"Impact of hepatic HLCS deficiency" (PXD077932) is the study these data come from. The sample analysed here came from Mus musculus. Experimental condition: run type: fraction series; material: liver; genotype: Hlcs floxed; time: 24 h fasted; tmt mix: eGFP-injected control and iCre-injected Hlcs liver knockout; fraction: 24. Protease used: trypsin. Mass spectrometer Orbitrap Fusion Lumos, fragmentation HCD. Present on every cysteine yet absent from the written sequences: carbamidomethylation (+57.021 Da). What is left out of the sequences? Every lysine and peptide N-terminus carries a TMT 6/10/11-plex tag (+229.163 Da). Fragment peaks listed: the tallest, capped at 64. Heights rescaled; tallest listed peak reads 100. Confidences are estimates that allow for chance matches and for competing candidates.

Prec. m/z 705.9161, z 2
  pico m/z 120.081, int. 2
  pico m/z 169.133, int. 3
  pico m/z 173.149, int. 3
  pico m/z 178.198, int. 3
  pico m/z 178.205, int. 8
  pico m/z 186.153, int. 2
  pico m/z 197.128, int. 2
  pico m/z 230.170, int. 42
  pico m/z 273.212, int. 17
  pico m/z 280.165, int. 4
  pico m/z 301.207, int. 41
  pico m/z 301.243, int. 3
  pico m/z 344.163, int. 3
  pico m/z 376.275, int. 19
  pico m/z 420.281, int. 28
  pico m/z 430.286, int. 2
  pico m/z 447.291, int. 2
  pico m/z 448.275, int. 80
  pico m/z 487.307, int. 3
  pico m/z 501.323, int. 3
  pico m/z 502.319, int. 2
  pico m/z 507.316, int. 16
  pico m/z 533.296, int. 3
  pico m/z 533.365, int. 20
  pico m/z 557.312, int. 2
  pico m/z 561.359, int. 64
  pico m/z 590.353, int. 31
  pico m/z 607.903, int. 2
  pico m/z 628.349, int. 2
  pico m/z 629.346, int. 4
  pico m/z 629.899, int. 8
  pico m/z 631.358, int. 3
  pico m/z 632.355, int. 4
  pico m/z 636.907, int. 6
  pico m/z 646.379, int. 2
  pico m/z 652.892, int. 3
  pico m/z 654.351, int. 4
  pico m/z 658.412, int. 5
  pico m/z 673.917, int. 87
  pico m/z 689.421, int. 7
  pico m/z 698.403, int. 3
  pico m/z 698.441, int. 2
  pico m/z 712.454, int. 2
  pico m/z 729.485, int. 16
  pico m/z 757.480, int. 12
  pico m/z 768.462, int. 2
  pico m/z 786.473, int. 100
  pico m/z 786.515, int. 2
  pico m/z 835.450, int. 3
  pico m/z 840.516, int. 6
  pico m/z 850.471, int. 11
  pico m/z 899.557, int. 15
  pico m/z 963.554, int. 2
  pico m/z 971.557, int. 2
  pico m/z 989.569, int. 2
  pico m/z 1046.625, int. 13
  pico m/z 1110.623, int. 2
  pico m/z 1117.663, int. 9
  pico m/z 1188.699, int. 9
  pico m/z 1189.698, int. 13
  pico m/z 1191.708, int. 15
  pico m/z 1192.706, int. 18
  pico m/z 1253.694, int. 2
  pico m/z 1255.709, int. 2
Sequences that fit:
#1 AFLPVM(+15.99)MK | 0.99
Elemental formula: C60[13C]8H113N11[15N]2O14S2
Calculated monoisotopic mass: 1409.8180 Da
Mass error: -0.3 ppm
Cleavages seen: 7 of 7
Species: Mus musculus
Peak labels:
  pico m/z 120.081, int. 2 immonium F
  pico m/z 169.133, int. 3 ?
  pico m/z 173.149, int. 3 ?
  pico m/z 178.198, int. 3 ?
  pico m/z 178.205, int. 8 ?
  pico m/z 186.153, int. 2 ?
  pico m/z 197.128, int. 2 ?
  pico m/z 230.170, int. 42 whole tag
  pico m/z 273.212, int. 17 a1
  pico m/z 280.165, int. 4 ?
  pico m/z 301.207, int. 41 b1
  pico m/z 301.243, int. 3 ?
  pico m/z 344.163, int. 3 internal-PVM(+15.99)
  pico m/z 376.275, int. 19 y1
  pico m/z 420.281, int. 28 a2
  pico m/z 430.286, int. 2 ?
  pico m/z 447.291, int. 2 ?
  pico m/z 448.275, int. 80 b2
  pico m/z 487.307, int. 3 ?
  pico m/z 501.323, int. 3 ?
  pico m/z 502.319, int. 2 ?
  pico m/z 507.316, int. 16 y2
  pico m/z 533.296, int. 3 ?
  pico m/z 533.365, int. 20 a3
  pico m/z 557.312, int. 2 ?
  pico m/z 561.359, int. 64 b3
  pico m/z 590.353, int. 31 y3-CH4SO
  pico m/z 607.903, int. 2 ?
  pico m/z 628.349, int. 2 ?
  pico m/z 629.346, int. 4 ?
  pico m/z 629.899, int. 8 ?
  pico m/z 631.358, int. 3 ?
  pico m/z 632.355, int. 4 ?
  pico m/z 636.907, int. 6 ?
  pico m/z 646.379, int. 2 ?
  pico m/z 652.892, int. 3 ?
  pico m/z 654.351, int. 4 y3
  pico m/z 658.412, int. 5 b4
  pico m/z 673.917, int. 87 prec-CH4SO^2+
  pico m/z 689.421, int. 7 y4-CH4SO
  pico m/z 698.403, int. 3 ?
  pico m/z 698.441, int. 2 ?
  pico m/z 712.454, int. 2 ?
  pico m/z 729.485, int. 16 a5
  pico m/z 757.480, int. 12 b5
  pico m/z 768.462, int. 2 ?
  pico m/z 786.473, int. 100 y5-CH4SO
  pico m/z 786.515, int. 2 ?
  pico m/z 835.450, int. 3 ?
  pico m/z 840.516, int. 6 b6-CH4SO
  pico m/z 850.471, int. 11 y5
  pico m/z 899.557, int. 15 y6-CH4SO
  pico m/z 963.554, int. 2 y6
  pico m/z 971.557, int. 2 b7-CH4SO
  pico m/z 989.569, int. 2 ?
  pico m/z 1046.625, int. 13 y7-CH4SO
  pico m/z 1110.623, int. 2 y7
  pico m/z 1117.663, int. 9 ?
  pico m/z 1188.699, int. 9 ?
  pico m/z 1189.698, int. 13 ?
  pico m/z 1191.708, int. 15 ?
  pico m/z 1192.706, int. 18 ?
  pico m/z 1253.694, int. 2 ?
  pico m/z 1255.709, int. 2 ?